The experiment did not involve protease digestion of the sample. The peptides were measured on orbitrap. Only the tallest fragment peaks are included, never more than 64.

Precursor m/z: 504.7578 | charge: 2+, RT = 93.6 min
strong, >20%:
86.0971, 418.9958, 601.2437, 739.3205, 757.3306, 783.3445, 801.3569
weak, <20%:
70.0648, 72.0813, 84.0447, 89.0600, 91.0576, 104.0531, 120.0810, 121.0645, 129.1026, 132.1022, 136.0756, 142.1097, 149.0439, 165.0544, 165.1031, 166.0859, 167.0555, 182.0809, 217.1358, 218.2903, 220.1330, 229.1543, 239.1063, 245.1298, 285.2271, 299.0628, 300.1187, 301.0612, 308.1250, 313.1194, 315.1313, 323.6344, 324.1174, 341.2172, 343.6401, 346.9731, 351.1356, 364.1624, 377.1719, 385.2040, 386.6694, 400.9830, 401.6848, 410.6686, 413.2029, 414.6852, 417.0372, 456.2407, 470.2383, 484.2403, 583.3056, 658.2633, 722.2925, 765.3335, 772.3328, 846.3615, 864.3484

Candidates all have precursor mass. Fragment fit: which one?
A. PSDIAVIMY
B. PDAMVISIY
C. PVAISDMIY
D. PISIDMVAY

A = PSDIAVIMY. Per candidate, the matched b and y ions number 6 for A, 1 for B, 2 for C and 1 for D.

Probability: 98%
Interpreted peaks: 70.06 P immonium, 72.08 V immonium, 86.10 L/I immonium, 104.05 M immonium, 136.08 Y immonium, 182.08 y1, 300.12 b3, 313.12 y2, 413.20 b4, 484.24 b5, 583.31 b6